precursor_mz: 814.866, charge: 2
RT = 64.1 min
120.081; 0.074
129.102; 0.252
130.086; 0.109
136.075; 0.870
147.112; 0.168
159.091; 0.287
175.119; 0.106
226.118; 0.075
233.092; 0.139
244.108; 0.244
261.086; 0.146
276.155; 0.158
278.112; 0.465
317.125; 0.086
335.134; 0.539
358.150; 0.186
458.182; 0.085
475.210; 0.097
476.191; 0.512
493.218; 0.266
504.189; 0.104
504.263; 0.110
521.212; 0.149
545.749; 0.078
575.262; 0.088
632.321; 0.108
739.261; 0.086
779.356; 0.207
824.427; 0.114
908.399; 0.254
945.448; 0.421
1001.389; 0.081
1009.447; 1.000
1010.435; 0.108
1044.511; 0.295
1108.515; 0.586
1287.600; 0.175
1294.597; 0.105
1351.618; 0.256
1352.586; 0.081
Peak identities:
m/z 1009.45: y8
m/z 136.08: immonium Y
m/z 1108.52: y9
m/z 335.13: b3
m/z 278.11: b2
m/z 945.45: y8-CH4SO
m/z 1044.51: y9-CH4SO
m/z 159.09: immonium W
m/z 493.22: a4
m/z 1351.62: y11
m/z 908.40: y7
m/z 129.10: y1-H2O
m/z 244.11: GW internal
m/z 779.36: y6
m/z 358.15: NGW internal
m/z 147.11: y1
m/z 276.16: y2
m/z 521.21: b4
m/z 261.09: b2-NH3
m/z 504.26: y4
m/z 130.09: y1-NH3
m/z 632.32: y5
m/z 1294.60: y10
m/z 504.19: b4-NH3
m/z 317.13: b3-H2O
m/z 545.75: y9-H2O++
Proposed peptide: YNGWVTEM(ox)QDIEK
Match probability: 0.99
Formula: C71H105N17O25S
Monoisotopic mass: 1627.7188 Da
Share of listed intensity explained: 80%
Bonds covered: 10 of 12
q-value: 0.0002
Neutral mass: 1627.717 Da

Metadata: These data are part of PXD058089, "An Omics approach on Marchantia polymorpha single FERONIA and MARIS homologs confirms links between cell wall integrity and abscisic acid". The sample material stems from Marchantia polymorpha. Recorded for this sample: run type: fraction series; material: thallus with rhizoids; pooled conditions: Tak-1, Tak-2, Mpfer-1, Mpmri-1; extract: strong cation exchange fractionation; fraction: SCX fraction 6. Protein digestion was performed with trypsin. The peptide ions were fragmented by HCD; the mass spectrometer was Q Exactive Plus.